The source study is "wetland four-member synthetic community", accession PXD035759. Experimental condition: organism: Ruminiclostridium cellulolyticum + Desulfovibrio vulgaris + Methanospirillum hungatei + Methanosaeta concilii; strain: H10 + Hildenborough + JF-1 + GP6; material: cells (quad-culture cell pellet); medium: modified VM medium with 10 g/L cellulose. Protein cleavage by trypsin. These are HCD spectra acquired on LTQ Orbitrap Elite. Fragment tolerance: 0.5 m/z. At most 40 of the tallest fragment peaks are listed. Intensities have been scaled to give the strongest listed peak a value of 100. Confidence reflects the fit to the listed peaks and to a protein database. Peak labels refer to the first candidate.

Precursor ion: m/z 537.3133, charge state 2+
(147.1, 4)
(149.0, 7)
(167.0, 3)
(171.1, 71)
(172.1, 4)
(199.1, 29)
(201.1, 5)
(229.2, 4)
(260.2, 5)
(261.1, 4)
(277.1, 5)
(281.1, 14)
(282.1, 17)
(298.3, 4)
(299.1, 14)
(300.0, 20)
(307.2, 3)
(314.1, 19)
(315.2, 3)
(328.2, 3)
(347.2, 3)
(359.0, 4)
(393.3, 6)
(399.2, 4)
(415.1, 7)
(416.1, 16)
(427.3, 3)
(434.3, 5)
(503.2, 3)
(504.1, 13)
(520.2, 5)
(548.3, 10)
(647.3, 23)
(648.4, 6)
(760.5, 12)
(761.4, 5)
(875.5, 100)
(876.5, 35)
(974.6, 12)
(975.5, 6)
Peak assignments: 875.5: y8; 171.1: a2; 876.5: y8 M+1; 199.1: b2; 647.3: y6; 314.1: b3; 974.6: y9; 760.5: y7; 548.3: y5; 648.4: y6 M+1; 975.5: y9 M+1; 260.2: y2; 761.4: y7 M+1; 434.3: y4; 399.2: a4; 147.1: y1; 347.2: y3; 427.3: b4
Proposed peptide: VVDIVNSSIK
Confidence: 99%
Modified residues: none; Elemental formula: C47H84N12O16; Precursor error: -0.7 ppm; Share of listed intensity explained: 68%; Cleavages seen: 9 of 9; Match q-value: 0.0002; From protein: S-layer domain protein (Ccel_3019, B8I8X9); Species: Ruminiclostridium cellulolyticum; Stretches of unproven order: none